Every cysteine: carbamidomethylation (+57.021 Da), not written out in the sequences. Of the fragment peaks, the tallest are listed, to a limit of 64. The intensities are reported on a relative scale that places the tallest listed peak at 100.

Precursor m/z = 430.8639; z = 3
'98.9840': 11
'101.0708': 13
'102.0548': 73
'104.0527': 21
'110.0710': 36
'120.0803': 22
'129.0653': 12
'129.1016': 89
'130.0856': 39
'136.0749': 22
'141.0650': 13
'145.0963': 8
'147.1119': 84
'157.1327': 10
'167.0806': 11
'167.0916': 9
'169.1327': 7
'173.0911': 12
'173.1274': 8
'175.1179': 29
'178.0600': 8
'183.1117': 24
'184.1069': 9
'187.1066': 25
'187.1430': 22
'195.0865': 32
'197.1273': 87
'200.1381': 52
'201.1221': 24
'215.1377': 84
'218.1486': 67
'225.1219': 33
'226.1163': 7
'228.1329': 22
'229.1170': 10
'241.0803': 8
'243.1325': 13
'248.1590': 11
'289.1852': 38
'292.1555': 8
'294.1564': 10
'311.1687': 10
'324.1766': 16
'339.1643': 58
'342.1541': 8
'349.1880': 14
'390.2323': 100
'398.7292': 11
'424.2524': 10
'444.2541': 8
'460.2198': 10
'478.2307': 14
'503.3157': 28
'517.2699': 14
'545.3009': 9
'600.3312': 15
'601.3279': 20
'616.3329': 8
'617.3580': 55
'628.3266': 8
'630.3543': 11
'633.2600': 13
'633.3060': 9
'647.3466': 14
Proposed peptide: VGHFNEEEMAK
Estimated probability: 99%
Calculated mass: 1289.5710 Da | Mass error: -0.9 ppm | Bonds covered: 5 of 10 | From protein: Tubulin folding cofactor B (TBCB, A0A671VWR8) | Location: 128-138 | Organism: Sparus aurata | Measured neutral mass: 1289.570 Da | Order not shown by the fragments: V1-H3, F4-E7
What each peak is: y1 at 147.1119 | y2 at 218.1486 | y3 at 349.1880 | y4 at 478.2307 | b3 at 294.1564 | y1-NH3 at 130.0856 | y2-H2O at 200.1381 | y2-NH3 at 201.1221 | y4-H2O at 460.2198 | a2 at 129.1016 | internal GHF at 342.1541 | immonium E at 102.0548 | immonium M at 104.0527 | immonium H at 110.0710 | immonium F at 120.0803
Probable co-eluting peptide: ELNITAAK, 2+, precursor 430.25. Ions: b2 at 243.1325 | y3 at 289.1852 | y4 at 390.2323 | y5 at 503.3157 | y6 at 617.3580

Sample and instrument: organism=Sparus aurata. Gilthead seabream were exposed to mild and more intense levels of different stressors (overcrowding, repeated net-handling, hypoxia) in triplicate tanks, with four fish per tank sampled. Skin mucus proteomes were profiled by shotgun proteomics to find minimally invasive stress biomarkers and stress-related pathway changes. The sample: material: skin mucus; treatment: hypoxia. Peptides were generated by digestion with trypsin. Acquisition instrument: Q Exactive.